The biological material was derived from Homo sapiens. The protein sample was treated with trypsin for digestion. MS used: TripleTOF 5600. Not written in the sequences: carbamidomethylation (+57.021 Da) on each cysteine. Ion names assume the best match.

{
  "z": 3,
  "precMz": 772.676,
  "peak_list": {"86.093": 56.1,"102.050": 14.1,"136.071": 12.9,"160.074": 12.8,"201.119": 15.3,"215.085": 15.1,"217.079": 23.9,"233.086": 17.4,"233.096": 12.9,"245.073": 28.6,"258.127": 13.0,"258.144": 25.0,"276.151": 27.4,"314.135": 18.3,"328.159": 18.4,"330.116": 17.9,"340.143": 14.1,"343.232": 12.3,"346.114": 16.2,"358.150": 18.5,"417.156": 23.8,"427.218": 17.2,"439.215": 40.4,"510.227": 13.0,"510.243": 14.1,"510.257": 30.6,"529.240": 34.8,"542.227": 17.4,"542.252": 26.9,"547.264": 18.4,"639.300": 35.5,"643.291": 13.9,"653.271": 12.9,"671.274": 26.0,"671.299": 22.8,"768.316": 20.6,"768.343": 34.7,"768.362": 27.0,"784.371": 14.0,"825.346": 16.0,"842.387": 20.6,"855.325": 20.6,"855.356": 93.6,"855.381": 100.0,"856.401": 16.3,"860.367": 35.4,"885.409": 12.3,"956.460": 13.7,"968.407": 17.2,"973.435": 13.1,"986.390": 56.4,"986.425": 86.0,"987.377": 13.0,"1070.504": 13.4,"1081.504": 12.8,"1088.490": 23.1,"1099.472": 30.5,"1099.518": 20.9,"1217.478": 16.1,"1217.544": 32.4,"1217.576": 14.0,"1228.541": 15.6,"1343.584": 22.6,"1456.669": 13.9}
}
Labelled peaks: 215.09: b2-H2O, 233.10: b2, 258.14: y2-H2O, 276.15: y2, 314.14: int PSE, 427.22: int PSEL, 439.22: y3, 510.26: y4, 529.24: b5-H2O, 542.25: int PSELD, 547.26: b5, 639.30: y5, 768.34: y6, 842.39: b8-H2O, 855.38: y7, 860.37: b8, 885.41: y15²⁺, 968.41: y8-H2O, 986.43: y8, 1081.50: y9-H2O, 1088.49: b10, 1099.52: y9, 1217.54: b11, 1228.54: y10, 1343.58: y11, 1456.67: y12
Suggested sequence: MTLSNPSELDELMSEEAYEK (firm)
Modifications: none
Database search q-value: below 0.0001
Taxon: Homo sapiens